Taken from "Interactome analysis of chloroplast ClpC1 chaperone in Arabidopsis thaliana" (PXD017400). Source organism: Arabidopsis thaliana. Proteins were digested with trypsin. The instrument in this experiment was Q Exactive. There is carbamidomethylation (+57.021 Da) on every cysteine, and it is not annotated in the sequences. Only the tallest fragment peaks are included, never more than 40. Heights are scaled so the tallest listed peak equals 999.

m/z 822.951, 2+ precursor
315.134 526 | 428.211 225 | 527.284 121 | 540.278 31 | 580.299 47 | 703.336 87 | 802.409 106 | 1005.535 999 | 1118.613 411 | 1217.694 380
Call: NEAIVIPTQVNYVGK (90%)
Chemical formula: C74H121N19O23 | Monoisotopic mass: 1643.8883 Da | Matched intensity: 96% | Bond coverage: 5 of 14 | Neutral mass: 1643.887 Da
Fragment ions: 580.299 = y5, 1005.535 = y9, 1118.613 = y10 +I, 1217.694 = y11 +V, 315.134 = b3 +NEA, 428.211 = b4 +I, 527.284 = b5 +V, 540.278 = int. PTQVN, 703.336 = int. PTQVNY